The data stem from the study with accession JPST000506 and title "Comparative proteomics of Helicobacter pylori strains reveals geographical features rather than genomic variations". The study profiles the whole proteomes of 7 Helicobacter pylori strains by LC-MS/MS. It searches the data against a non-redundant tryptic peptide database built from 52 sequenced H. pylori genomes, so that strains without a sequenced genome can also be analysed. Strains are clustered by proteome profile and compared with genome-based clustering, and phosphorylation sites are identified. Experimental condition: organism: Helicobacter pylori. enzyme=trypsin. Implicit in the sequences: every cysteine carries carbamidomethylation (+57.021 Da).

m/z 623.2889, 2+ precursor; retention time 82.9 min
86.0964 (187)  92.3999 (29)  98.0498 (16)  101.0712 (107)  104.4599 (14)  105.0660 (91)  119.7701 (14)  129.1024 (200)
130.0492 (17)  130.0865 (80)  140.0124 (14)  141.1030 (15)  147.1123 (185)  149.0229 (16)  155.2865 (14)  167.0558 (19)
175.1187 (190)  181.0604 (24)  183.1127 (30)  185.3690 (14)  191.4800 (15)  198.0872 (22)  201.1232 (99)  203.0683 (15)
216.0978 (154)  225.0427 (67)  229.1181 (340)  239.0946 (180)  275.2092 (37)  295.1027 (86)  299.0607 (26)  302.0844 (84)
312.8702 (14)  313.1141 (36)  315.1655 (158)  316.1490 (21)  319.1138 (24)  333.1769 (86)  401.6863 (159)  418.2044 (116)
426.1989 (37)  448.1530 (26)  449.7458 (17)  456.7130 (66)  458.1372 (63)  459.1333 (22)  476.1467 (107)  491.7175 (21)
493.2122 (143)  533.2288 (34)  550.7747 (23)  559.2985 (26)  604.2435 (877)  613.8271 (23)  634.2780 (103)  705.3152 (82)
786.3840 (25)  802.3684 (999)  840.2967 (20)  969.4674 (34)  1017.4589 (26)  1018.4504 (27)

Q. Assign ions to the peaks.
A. y1 (175.1187), y3 (418.2044), y4 (533.2288), y5 (634.2780), y6 (705.3152), y7 (802.3684), y7++ (401.6863), y9 (1017.4589), b2 (229.1181), b3 (316.1490), y8-H2O++ (456.7130), b4-H2O (426.1989), a2 (201.1232), internal SQ-H2O (198.0872), internal SQ (216.0978), L/I immonium (86.0964), Q immonium (101.0712)

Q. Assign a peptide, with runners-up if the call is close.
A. LDSQPATDQDR
ID confidence: 99%